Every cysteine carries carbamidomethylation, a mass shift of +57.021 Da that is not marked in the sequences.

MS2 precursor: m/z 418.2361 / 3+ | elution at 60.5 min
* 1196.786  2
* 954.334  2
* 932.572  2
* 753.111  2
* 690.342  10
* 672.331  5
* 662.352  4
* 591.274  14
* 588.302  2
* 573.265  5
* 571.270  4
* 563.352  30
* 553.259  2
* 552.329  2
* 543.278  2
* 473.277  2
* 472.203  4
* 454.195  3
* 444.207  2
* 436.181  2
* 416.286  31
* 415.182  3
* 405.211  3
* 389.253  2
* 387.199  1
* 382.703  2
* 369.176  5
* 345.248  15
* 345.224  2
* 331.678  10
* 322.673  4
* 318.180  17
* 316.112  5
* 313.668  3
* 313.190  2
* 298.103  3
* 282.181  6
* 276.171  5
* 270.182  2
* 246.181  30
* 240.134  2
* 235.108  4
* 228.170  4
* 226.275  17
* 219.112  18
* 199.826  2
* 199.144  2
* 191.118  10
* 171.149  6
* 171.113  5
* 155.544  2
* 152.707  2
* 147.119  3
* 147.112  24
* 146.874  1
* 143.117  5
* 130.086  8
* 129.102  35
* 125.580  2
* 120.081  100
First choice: FKEEGVFAVVK
P(correct): 99%
Other candidates: nothing close
PTMs: none
Calculated monoisotopic mass: 1251.6863 Da
Matched intensity: 81%
Source protein: isoleucine--tRNA ligase (CHLRE_16g651750v5, A8J9F3)
Residues: 664-674
Protein's organism: Chlamydomonas reinhardtii
Order taken from the database: F1-K2, E4-G5
Fragment ions: 147.112 [y1]; 246.181 [y2]; 345.248 [y3]; 416.286 [y4]; 563.352 [y5]; 282.181 [y5^2+]; 276.171 [b2]; 405.211 [b3]; 591.274 [b5]; 690.342 [b6]; 129.102 [y1-H2O]; 130.086 [y1-NH3]; 228.170 [y2-H2O]; 387.199 [b3-H2O]; 573.265 [b5-H2O]; 672.331 [b6-H2O]; 662.352 [a6]; 143.117 [int(AV-CO)]; 171.113 [int(AV)]; 171.149 [int(VV-CO)]; 191.118 [int(FA-CO)]; 199.144 [int(VV)]; 219.112 [int(FA)]; 270.182 [int(AVV)]; 298.103 [int(EEG-H2O)]; 316.112 [int(EEG)]; 318.180 [int(VFA)]; 415.182 [int(EEGV)]; 444.207 [int(KEEG)]; 120.081 [F immonium]

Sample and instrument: The study covers Synechocystis sp. PCC 6803 and Chlamydomonas reinhardtii. Experimental condition: extract: co-immunoprecipitation eluate, in-gel trypsin digest. The enzyme used for digestion was trypsin. The method of fragmentation was HCD.